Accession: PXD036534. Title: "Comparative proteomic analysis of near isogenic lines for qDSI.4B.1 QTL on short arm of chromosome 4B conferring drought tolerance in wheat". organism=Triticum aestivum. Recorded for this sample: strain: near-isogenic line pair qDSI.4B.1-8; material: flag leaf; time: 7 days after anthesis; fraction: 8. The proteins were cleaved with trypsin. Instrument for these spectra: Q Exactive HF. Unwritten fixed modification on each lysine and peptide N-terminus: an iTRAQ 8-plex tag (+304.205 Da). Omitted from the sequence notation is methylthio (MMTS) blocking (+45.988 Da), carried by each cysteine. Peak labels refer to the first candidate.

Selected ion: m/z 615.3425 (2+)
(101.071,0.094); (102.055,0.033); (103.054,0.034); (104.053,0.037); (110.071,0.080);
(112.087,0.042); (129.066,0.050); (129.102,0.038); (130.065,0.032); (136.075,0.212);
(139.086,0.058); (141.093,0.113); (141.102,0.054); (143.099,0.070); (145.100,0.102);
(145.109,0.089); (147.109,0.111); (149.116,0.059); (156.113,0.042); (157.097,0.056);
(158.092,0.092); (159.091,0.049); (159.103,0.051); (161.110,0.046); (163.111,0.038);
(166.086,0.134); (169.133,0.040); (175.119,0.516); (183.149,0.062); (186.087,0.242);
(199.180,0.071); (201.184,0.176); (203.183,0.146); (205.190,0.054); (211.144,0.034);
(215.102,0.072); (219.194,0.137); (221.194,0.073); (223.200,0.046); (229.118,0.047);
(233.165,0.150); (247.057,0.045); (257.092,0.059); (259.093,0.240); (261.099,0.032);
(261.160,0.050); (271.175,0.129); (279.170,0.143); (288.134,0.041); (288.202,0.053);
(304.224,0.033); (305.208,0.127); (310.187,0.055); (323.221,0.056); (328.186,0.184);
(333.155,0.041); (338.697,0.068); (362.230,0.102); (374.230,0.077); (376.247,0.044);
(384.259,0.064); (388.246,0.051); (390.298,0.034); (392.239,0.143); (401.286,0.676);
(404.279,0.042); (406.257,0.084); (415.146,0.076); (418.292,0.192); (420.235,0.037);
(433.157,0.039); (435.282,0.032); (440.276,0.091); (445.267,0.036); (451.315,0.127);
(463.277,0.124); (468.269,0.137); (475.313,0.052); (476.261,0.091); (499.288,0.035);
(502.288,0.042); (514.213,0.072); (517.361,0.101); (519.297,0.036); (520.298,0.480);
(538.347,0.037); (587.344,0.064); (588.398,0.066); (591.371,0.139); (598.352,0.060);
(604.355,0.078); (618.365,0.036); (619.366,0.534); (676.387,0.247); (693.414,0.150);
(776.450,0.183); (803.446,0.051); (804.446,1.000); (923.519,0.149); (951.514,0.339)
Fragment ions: 166.086 = y1 +F, 279.170 = y2 +L, 392.239 = b1 +S, 463.277 = b2 +A, 520.298 = b3 +G, 619.366 = b4 +V, 676.387 = b5 +G, 804.446 = b6 +Q, 951.514 = b7 +F, 261.160 = y2-H2O, 445.267 = b2-H2O, 502.288 = b3-H2O, 435.282 = a2, 591.371 = a4, 776.450 = a6, 923.519 = a7, 333.155 = int(GQF), 101.071 = immonium Q, 305.208 = cleaved tag
Peptide call: SAGVGQFLF [high]
Formula: C51[13C]7H88N13[15N]O15; Intensity explained: 36%; Backbone bonds with an ion: 8 of 8; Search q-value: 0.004; Neutral mass: 1228.670 Da; Peptide ends: one end was not made by the enzyme; Residues the ladder does not order: none